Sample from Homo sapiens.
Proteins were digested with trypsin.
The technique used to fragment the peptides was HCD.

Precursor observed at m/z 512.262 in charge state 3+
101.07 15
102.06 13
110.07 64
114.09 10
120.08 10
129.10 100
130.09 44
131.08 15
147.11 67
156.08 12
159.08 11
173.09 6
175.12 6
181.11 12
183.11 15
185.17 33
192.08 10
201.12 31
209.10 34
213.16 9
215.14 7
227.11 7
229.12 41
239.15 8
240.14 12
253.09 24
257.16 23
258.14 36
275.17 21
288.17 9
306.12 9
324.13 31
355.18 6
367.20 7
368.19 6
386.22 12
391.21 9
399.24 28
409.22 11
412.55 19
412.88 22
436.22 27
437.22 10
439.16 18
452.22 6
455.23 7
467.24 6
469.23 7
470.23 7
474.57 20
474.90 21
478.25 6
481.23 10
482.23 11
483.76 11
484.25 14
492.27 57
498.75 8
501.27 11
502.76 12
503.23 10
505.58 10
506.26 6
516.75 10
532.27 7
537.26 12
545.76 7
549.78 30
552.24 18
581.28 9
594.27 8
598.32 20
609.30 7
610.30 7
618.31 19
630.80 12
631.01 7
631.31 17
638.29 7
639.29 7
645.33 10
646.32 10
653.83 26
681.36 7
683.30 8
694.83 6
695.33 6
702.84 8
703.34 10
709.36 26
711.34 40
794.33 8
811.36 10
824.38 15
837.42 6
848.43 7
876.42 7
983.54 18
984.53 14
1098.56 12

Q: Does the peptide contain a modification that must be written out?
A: Yes. Reportable: deamidation on N5.

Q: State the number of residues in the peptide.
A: It has 13 residues.

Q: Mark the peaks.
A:
y1 +K	147.11
y2 +Q	275.17
y4 +PE	501.27
y5 +P	598.32
y8 +TRQ	983.54
y8^2	492.27
y9 +N[Deamidated]	1098.56
y9^2	549.78
y10^2 +H	618.31
y10^3	412.55
y11^2 +A	653.83
y11^3	436.22
y12^2 +D	711.34
y12^3	474.57
b2 +ID	229.12
b4 +AH	437.22
b5 +N[Deamidated]	552.24
b8^2 +TRQ	469.23
b11^2 +PPE	630.80
b12^2 +Q	694.83
y1-H2O	129.10
y1-NH3	130.09
y2-H2O	257.16
y2-NH3	258.14
y6-NH3^2	355.18
y8-NH3^2	483.76
y10-H2O^2	609.30
y11-NH3^2	645.33
y12-NH3^2	702.84
a2	201.12
a4	409.22
p-H2O^3	506.26
int(AH-CO)	181.11
int(AH)	209.10
int(HN[Deamidated])	253.09
int(DAH)	324.13
int(TRQ)	386.22
int(DAHN[Deamidated])	439.16
int(QPPE)	452.22
immonium Q	101.07
immonium E	102.06
immonium H	110.07
y10^3 iso1	412.88
y12^3 iso1	474.90
b11^2 iso1	631.31
b12^2 iso1	695.33
y12-NH3^2 iso1	703.34

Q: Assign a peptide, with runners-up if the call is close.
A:
1. IDAHN[Deamidated]TRQPPEQK	99%